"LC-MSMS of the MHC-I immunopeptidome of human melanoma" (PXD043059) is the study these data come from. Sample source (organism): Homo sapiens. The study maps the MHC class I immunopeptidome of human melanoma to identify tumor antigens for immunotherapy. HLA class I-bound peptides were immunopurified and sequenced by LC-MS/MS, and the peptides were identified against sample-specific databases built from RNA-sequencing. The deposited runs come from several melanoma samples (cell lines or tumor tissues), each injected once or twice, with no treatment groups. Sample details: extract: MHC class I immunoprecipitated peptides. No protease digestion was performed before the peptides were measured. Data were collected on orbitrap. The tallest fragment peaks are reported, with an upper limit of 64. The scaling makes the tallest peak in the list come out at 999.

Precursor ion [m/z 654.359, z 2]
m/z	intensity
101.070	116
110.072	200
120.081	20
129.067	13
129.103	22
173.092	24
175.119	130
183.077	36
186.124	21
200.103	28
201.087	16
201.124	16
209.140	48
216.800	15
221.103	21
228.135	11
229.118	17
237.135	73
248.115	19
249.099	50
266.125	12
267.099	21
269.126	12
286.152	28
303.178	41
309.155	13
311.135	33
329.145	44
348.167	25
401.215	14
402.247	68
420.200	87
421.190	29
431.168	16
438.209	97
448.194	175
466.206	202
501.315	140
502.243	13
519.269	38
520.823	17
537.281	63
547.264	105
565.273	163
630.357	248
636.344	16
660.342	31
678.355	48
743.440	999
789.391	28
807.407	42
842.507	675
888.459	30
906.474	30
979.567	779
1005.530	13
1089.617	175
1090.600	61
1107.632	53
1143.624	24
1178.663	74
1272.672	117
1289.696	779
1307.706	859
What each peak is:
mz,ion
175.119,y1
303.178,y2
402.247,y3
501.315,y4
630.357,y5
743.440,y6
842.507,y7
979.567,y8
1107.632,y9
1178.663,y10
201.087,b2
329.145,b3
466.206,b4
565.273,b5
678.355,b6
807.407,b7
906.474,b8
1005.530,b9
286.152,y2-NH3
1089.617,y9-H2O
1090.600,y9-NH3
183.077,b2-H2O
311.135,b3-H2O
448.194,b4-H2O
547.264,b5-H2O
660.342,b6-H2O
789.391,b7-H2O
888.459,b8-H2O
173.092,a2
438.209,a4
537.281,a5
1307.706,prec
200.103,int AQ
201.124,int EV-CO
209.140,int HV-CO
228.135,int VQ
229.118,int EV
237.135,int HV
266.125,int QH
101.070,imm Q
110.072,imm H
Ranking: {"EAQHVLEVVQR": "99%"}
PTMs: none | Chemical formula: C56H94N18O18 | Monoisotopic mass: 1306.6993 Da | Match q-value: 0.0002 | From protein: Melanophilin (MLPH, Q9BV36) | Protein positions: 14-24 | Stretches of unproven order: none